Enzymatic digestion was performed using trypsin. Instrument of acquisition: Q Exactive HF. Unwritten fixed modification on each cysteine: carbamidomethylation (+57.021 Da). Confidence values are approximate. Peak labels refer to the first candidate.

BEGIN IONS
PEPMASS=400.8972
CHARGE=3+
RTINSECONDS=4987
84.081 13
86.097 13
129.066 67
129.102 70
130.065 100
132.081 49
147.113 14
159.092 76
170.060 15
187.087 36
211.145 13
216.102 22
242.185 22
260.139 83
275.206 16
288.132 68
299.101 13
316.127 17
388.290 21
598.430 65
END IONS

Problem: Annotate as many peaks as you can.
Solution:
147.11 y1+ +K
275.21 y2+ +K
388.29 y3+ +L
598.43 y5+ +PL
288.13 b2+ +TW
129.10 y1-H2O+
260.14 a2+
211.15 internal PL
242.19 internal LK
316.13 internal WE
84.08 imm K-NH3
86.10 imm L/I
159.09 imm W

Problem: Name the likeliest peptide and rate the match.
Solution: TWWEPLLKK
P(correct): 99%
Alternative assignments: none

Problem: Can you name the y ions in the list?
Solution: y1, y2, y3 and y5.

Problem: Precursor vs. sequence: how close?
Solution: Theoretical m/z 400.8974; mass error -0.4 ppm.

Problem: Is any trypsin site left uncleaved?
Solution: 1, C-terminal to K8.